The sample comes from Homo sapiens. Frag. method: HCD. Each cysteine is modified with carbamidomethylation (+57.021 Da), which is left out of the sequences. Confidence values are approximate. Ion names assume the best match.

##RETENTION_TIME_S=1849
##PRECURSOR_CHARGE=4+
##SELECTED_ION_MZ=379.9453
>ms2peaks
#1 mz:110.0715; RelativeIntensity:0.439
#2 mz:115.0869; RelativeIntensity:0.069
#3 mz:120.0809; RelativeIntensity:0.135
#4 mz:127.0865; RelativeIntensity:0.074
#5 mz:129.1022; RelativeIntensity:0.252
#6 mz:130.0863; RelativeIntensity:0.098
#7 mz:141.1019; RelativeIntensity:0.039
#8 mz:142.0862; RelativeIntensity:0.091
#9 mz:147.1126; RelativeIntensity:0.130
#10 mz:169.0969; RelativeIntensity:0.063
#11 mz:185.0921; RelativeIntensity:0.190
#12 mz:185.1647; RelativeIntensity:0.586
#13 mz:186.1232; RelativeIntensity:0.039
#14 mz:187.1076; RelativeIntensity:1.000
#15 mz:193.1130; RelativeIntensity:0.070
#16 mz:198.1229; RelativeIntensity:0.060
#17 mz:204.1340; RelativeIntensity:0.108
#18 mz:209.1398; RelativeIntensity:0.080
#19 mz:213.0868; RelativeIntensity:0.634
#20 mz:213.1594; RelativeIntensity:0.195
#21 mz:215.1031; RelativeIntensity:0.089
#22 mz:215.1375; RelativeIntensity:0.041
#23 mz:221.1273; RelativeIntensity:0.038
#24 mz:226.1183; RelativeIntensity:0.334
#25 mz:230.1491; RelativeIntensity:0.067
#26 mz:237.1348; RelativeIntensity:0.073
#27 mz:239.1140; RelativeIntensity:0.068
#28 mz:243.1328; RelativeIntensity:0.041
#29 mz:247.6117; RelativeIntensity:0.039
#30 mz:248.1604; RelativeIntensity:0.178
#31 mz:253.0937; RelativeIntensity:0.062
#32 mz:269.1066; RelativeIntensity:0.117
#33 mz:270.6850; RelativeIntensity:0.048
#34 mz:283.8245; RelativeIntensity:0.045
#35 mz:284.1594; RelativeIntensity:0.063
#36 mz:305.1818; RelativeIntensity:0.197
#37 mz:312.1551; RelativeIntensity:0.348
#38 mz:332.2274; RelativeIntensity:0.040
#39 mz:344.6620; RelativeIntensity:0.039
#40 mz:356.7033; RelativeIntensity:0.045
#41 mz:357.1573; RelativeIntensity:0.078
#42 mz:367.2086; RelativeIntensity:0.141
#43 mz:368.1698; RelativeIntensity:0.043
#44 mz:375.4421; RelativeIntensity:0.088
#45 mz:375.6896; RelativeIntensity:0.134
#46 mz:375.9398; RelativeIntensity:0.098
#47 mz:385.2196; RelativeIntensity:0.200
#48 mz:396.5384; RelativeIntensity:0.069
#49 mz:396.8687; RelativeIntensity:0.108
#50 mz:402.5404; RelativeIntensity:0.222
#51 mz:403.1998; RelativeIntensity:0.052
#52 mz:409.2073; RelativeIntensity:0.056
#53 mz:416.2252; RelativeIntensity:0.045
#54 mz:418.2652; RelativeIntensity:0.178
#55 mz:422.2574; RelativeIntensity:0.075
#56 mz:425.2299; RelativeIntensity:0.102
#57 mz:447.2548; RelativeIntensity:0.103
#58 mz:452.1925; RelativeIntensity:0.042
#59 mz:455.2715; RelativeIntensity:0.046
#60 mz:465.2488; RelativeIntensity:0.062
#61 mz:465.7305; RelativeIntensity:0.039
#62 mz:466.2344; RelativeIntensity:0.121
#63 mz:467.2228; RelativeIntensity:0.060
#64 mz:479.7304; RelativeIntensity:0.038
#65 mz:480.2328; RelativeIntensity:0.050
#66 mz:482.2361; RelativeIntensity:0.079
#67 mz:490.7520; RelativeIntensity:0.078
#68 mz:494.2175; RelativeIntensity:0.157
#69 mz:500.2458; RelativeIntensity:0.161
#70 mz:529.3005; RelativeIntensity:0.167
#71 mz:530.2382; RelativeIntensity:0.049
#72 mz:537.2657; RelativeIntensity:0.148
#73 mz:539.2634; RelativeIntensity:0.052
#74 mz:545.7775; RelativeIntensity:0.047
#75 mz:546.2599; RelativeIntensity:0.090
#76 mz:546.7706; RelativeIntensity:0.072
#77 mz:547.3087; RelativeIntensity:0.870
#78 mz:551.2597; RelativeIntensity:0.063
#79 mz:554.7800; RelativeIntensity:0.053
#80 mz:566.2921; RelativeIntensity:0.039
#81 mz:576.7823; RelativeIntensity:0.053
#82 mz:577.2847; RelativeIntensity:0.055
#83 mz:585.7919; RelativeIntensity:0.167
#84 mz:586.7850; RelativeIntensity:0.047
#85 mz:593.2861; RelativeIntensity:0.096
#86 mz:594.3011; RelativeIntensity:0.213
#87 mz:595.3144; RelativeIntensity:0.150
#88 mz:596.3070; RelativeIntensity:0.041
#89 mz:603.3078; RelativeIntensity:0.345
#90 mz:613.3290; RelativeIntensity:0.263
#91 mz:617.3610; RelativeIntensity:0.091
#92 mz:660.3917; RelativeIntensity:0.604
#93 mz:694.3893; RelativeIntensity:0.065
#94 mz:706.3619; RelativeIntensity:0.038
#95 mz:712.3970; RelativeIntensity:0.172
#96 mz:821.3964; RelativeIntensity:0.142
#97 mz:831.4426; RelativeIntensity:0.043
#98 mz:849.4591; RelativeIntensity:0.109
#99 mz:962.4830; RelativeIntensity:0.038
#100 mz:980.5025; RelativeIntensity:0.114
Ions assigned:
147.1126,y1
248.1604,y2
385.2196,y3
193.1130,y3++
500.2458,y4
613.3290,y5
712.3970,y6
356.7033,y6++
849.4591,y7
425.2299,y7++
283.8245,y7+++
980.5025,y8
490.7520,y8++
554.7800,y9++
603.3078,y10++
402.5404,y10+++
213.0868,b2
312.1551,b3
409.2073,b4
537.2657,b5
129.1022,y1-H2O
130.0863,y1-NH3
230.1491,y2-H2O
367.2086,y3-H2O
482.2361,y4-H2O
595.3144,y5-H2O
596.3070,y5-NH3
694.3893,y6-H2O
831.4426,y7-H2O
416.2252,y7-H2O++
962.4830,y8-H2O
545.7775,y9-H2O++
594.3011,y10-H2O++
185.0921,a2
284.1594,a3
375.4421,precursor-H2O++++
375.6896,precursor-NH3++++
187.1076,int(DV-CO)
198.1229,int(PQ-CO)
209.1398,int(HV-CO)
215.1031,int(DV)
226.1183,int(PQ)
237.1348,int(HV)
239.1140,int(HT)
253.0937,int(DH)
269.1066,int(MH)
357.1573,int(PQM)
465.2488,int(HVID)
467.2228,int(IDHT)
494.2175,int(PQMH)
593.2861,int(PQMHV)
110.0715,Imm-H
375.9398,precursor-NH3++++ iso1
Possible peptides:
- PDVPQMHVIDHTK	firm
Modifications: none | Chemical formula: C66H105N19O20S | Calculated mass: 1515.7504 Da | Intensity explained: 60% | Protein: Glutamine amidotransferase-like class 1 domain-containing protein 3, mitochondrial (GATD3, P0DPI2) | Protein positions: 82-94
Another precursor seems to contribute: VLELTGK, charge 2, m/z 380.23; its peaks: y2 204.1340, b2 213.1594, y3 305.1818, y4 418.2652, y5 547.3087, y6 660.3917